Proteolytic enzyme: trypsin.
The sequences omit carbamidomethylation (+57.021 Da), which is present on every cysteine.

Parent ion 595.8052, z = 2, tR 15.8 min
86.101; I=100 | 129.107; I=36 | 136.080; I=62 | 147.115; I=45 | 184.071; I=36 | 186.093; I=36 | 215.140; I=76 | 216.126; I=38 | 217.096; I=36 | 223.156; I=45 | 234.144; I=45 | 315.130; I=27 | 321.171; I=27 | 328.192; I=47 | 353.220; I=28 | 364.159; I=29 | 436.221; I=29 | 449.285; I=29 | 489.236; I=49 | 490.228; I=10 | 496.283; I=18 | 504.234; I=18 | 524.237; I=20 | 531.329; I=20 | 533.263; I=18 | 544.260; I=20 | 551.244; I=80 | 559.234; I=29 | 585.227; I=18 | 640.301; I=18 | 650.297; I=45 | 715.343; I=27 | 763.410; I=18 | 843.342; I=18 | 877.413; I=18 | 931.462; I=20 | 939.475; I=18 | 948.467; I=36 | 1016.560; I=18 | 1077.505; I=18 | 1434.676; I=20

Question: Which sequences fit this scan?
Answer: IEANLVDMASK [99%]

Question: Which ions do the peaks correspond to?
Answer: 551.244 [y5], 215.140 [a2], 234.144 [y2], 650.297 [y6], 147.115 [y1], 216.126 [y2-H2O], 948.467 [y9], 436.221 [y4], 315.130 [internal EAN], 931.462 [y9-NH3], 763.410 [y7], 877.413 [y8], 939.475 [b9-H2O], 1077.505 [y10]

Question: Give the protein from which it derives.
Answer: 4-hydroxy-3-methylbut-2-en-1-yl diphosphate synthase (flavodoxin) (ispG, Q9ZLL0, Helicobacter pylori), residues 270 to 280.

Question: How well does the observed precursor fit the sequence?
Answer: With a calculated m/z of 595.8079, the error comes to -4.6 ppm.

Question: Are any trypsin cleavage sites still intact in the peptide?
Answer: None present.